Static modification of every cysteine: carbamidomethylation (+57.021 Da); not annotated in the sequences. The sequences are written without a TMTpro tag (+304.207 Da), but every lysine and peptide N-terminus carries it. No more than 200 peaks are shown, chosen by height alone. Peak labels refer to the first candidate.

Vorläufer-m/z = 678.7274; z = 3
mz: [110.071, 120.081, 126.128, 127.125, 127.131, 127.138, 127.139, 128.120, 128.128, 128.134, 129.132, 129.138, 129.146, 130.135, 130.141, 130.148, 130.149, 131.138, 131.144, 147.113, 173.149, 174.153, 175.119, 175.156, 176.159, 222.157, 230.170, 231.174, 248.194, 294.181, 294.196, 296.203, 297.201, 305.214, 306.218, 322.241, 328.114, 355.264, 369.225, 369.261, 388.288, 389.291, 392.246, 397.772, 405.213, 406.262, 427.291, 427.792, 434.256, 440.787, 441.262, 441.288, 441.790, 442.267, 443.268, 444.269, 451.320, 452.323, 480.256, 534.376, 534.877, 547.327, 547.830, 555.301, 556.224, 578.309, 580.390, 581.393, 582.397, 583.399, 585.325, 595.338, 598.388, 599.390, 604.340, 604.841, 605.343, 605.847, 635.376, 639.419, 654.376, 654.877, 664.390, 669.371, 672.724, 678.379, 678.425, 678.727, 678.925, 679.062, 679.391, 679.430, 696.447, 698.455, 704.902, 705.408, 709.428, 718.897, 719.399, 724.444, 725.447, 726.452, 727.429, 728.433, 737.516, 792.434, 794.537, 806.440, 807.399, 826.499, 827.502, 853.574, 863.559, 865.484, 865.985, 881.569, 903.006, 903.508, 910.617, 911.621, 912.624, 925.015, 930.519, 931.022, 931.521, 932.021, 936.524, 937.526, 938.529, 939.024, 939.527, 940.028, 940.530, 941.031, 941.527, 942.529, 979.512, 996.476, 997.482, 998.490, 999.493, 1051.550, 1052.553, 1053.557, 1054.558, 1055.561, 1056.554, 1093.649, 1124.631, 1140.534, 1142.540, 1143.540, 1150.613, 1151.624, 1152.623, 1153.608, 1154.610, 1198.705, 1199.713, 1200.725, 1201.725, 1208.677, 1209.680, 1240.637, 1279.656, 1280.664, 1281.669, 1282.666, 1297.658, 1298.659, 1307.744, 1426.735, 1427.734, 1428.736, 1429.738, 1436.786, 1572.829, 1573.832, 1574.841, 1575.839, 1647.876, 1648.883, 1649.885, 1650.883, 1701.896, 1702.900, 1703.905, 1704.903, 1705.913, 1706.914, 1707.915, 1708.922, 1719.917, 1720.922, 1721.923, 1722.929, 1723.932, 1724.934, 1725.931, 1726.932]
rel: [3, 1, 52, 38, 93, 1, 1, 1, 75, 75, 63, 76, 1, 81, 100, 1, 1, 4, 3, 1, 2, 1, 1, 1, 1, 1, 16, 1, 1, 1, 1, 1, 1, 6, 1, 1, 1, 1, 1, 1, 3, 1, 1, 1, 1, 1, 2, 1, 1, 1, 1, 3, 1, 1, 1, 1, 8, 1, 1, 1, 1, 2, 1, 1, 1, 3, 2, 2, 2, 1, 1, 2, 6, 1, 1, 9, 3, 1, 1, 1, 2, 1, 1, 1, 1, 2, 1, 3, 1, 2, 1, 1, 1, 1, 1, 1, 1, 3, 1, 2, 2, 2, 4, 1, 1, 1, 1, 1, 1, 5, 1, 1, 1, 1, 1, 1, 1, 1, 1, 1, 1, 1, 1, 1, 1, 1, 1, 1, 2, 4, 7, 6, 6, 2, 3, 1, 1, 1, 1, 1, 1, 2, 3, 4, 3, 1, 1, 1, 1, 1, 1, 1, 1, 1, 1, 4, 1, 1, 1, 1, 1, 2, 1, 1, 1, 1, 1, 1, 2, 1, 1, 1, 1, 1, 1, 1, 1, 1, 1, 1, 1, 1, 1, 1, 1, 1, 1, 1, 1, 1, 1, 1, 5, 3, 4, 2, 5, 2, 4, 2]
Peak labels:
  451.32 y(1)+ +K
  598.39 y(2)+ +F
  727.43 y(3)+ +E
  826.50 y(4)+ +V
  1153.61 y(7)+ +PDD
  1240.64 y(8)+ +S
  1297.66 y(9)+ +G
  737.52 b(1)+ +K
  369.26 b(1)++
  794.54 b(2)+ +G
  397.77 b(2)++
  881.57 b(3)+ +S
  441.29 b(3)++
  1093.65 b(5)+ +PD
  547.33 b(5)++
  1208.68 b(6)+ +D
  604.84 b(6)++
  1307.74 b(7)+ +V
  654.38 b(7)++
  1436.79 b(8)+ +E
  718.90 b(8)++
  792.43 b(9)++ +F
  1279.66 y(9)-H2O+
  863.56 b(3)-H2O+
  853.57 a(3)+
  672.72 parent-H2O+++
  678.73 parent+++
  328.11 int(PDD)
  556.22 int(PDDVE)
  120.08 Imm-F
  305.21 tag ion
  126.13 tag reporter
  127.13 tag reporter
  127.13 tag reporter
  127.14 tag reporter
  127.14 tag reporter
  128.13 tag reporter
  128.13 tag reporter
  129.13 tag reporter
  129.14 tag reporter
  130.14 tag reporter
  130.14 tag reporter
  130.15 tag reporter
  131.14 tag reporter
  131.14 tag reporter
  306.22 tag ion iso1
  441.79 b(3)++ iso1
  452.32 y(1)+ iso1
  547.83 b(5)++ iso1
  599.39 y(2)+ iso1
  605.34 b(6)++ iso1
  605.85 b(6)++ iso2
  654.88 b(7)++ iso1
  679.06 parent+++ iso1
  679.39 parent+++ iso2
  719.40 b(8)++ iso1
  728.43 y(3)+ iso1
  827.50 y(4)+ iso1
  1154.61 y(7)+ iso1
  1209.68 b(6)+ iso1
  1280.66 y(9)-H2O+ iso1
  1281.67 y(9)-H2O+ iso2
  1282.67 y(9)-H2O+ iso3
  1298.66 y(9)+ iso1
Putative peptide: KGSPDDVEFK
Certainty: very strong, 99%
Molecular formula: C73[13C]21H151N15[15N]6O27
Calculated monoisotopic mass: 2033.1615 Da
Precursor mass error: -0.6 ppm
Intensity explained: 80%
Cleavages seen: 8 of 9
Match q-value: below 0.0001
Measured neutral mass: 2033.160 Da
Order taken from the database: P4-D5

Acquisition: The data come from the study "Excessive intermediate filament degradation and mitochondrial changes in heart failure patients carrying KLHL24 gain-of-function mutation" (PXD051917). The specimen is from Homo sapiens. The peptides come from proteins digested with trypsin. Setup: Orbitrap Exploris 480, HCD.